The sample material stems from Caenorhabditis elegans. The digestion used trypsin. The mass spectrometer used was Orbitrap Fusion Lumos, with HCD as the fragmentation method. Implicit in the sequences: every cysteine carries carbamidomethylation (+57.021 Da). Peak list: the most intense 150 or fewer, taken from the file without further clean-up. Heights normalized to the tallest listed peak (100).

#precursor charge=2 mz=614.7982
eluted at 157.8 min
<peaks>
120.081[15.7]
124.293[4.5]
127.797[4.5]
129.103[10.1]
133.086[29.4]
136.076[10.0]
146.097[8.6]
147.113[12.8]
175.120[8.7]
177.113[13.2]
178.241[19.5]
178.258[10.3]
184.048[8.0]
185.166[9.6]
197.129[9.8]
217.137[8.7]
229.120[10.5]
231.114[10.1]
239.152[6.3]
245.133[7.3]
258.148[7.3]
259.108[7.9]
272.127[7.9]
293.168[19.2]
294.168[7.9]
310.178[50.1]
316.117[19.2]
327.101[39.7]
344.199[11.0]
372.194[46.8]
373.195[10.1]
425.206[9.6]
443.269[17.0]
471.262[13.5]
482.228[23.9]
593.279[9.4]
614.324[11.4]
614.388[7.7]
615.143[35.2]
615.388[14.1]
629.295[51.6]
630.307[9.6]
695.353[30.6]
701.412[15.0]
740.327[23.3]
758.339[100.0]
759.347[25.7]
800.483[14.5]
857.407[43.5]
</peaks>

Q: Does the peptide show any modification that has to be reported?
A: Yes (cyclisation to pyroglutamate on the N-terminus).

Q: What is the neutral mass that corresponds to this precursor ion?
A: 1227.582 Da [(m/z − 1.00728) × 2].

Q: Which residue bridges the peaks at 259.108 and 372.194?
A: Here the gap is 113.086, a match for leucine or isoleucine (L/I) with its residue mass of 113.084.

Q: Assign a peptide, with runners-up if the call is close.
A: [-17.0265]-QFLVEFGDYK 99%

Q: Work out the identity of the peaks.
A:
120.081 imm(F)
129.103 y(1)-H2O
136.076 imm(Y)
147.113 y(1)
229.120 VE internal
231.114 a(2)
259.108 b(2)
310.178 y(2)
344.199 a(3)
372.194 b(3)
373.195 b(3) isotope
425.206 y(3)
443.269 a(4)
471.262 b(4)
482.228 y(4)
629.295 y(5)
740.327 y(6)-H2O
758.339 y(6)
759.347 y(6) isotope
857.407 y(7)

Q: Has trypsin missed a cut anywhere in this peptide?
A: No, none.

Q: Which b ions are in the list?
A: b2, b3 and b4.

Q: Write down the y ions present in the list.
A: y1, y2, y3, y4, y5, y6 and y7.

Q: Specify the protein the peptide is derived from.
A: Cytidine deaminase (cdd-2, Q20628), residues 100 to 109.